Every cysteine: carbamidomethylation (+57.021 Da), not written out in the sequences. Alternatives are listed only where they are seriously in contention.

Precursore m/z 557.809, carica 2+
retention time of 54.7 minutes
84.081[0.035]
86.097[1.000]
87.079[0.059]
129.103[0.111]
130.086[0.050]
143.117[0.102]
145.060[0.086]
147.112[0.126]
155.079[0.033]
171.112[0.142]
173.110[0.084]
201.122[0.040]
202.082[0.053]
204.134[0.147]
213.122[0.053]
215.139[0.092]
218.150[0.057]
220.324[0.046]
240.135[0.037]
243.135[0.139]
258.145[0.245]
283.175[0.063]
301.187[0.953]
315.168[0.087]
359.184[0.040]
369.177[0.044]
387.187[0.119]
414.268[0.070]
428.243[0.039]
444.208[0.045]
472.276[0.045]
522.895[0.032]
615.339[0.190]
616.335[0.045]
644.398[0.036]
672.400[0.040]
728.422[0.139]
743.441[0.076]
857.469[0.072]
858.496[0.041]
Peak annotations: 147.112: y1+ +K, 204.134: y2+ +G, 301.187: y3+ +P, 414.268: y4+ +L, 615.339: y6+ +SN, 728.422: y7+ +I, 857.469: y8+ +E, 145.060: b2+ +SG, 258.145: b3+ +L, 387.187: b4+ +E, 129.103: y1-H2O+, 130.086: y1-NH3+, 283.175: y3-H2O+, 240.135: b3-H2O+, 369.177: b4-H2O+, 143.117: int. GL-CO, 171.112: int. GL, 201.122: int. IS, 202.082: int. SN, 215.139: int. LE-CO, 243.135: int. LE, 444.208: int. EISN, 84.081: immonium K-NH3, 86.097: immonium L/I
Peptide matches:
* SGLEISNLPGK (0.99)
Theoretical neutral mass: 1113.6030 Da | Share of listed intensity explained: 83% | Backbone bonds with an ion: 8 of 10 | Source protein: DNA gyrase subunit B (gyrB, P0A4L9) | Order taken from the database: S1-G2, S6-N7

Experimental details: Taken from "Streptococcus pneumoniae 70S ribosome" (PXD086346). In terms of species, the sample is from Streptococcus pneumoniae TIGR4. Conditions of this sample: strain: TIGR4; material: purified 70S ribosome; extract: in-gel trypsin digest, three gel slices. Enzyme used for proteolysis: trypsin. The instrument was Q Exactive HF.